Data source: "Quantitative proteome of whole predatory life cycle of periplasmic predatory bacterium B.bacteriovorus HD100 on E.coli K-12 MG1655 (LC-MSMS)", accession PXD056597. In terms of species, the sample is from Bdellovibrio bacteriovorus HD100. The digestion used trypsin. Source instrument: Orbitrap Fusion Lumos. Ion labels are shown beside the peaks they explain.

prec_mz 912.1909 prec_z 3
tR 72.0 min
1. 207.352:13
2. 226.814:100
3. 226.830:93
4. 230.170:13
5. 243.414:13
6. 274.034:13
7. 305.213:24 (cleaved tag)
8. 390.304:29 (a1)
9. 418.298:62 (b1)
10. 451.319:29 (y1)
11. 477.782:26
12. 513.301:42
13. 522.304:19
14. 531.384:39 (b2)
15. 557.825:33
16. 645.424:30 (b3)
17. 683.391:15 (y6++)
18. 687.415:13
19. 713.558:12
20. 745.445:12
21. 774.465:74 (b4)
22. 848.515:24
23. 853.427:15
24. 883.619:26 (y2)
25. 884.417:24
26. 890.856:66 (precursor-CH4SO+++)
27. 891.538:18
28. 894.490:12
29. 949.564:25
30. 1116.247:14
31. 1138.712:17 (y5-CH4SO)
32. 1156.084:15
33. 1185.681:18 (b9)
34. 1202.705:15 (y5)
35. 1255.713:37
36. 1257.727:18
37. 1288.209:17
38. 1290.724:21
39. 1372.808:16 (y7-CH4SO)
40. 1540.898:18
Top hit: [TMTpro]-IINEPTAAALAYGM[Oxidation]DK[TMTpro]K[TMTpro] - 99%
Modified residues: a TMTpro tag on the N-terminus, oxidation on M14, a TMTpro tag on K16 and a TMTpro tag on K17; Formula: C104[13C]21H207N23[15N]6O35S; Explained intensity: 41%; Backbone bonds with an ion: 9 of 16; Protein match: Chaperone protein DnaK (dnaK, Q6MNF8); Location: 165-181; Species: Bdellovibrio bacteriovorus; Observed mass: 2733.551 Da; Order taken from the database: P5-A9, L10-A11, G13-D15